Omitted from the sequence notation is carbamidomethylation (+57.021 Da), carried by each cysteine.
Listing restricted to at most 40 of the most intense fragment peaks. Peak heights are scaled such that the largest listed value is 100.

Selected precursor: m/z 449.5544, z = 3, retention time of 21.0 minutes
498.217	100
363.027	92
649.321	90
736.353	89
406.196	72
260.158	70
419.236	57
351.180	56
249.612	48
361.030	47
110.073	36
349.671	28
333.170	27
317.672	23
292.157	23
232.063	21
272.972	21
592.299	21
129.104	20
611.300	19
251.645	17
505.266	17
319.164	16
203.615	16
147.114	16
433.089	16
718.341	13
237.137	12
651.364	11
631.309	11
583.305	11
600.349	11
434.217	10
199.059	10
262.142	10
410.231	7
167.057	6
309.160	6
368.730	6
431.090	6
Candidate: HVNM[Oxidation]ISGSVSGDK, probability 99%
Precursor mass error: +8.7 ppm
Intensity explained: 61%
Protein: Zinc finger protein Pegasus (IKZF5, Q9H5V7)
Position in protein: 25-37
Species: Homo sapiens
Assigned peaks:
498.217	100 b4
363.027	92 unknown
649.321	90 y7
736.353	89 y8
406.196	72 y4
260.158	70 unknown
419.236	57 unknown
351.180	56 b3
249.612	48 b4++
361.030	47 unknown
110.073	36 H immonium
349.671	28 b6++
333.170	27 b3-H2O
317.672	23 unknown
292.157	23 unknown
232.063	21 unknown
272.972	21 unknown
592.299	21 y6
129.104	20 y1-H2O
611.300	19 b5
251.645	17 unknown
505.266	17 y5
319.164	16 y3
203.615	16 unknown
147.114	16 y1
433.089	16 unknown
718.341	13 y8-H2O
237.137	12 b2
651.364	11 unknown
631.309	11 y7-H2O
583.305	11 a5
600.349	11 unknown
434.217	10 b4-CH4SO
199.059	10 unknown
262.142	10 y2
410.231	7 unknown
167.057	6 unknown
309.160	6 unknown
368.730	6 unknown
431.090	6 unknown

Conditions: The specimen is from Homo sapiens. Fragment ions were generated by HCD.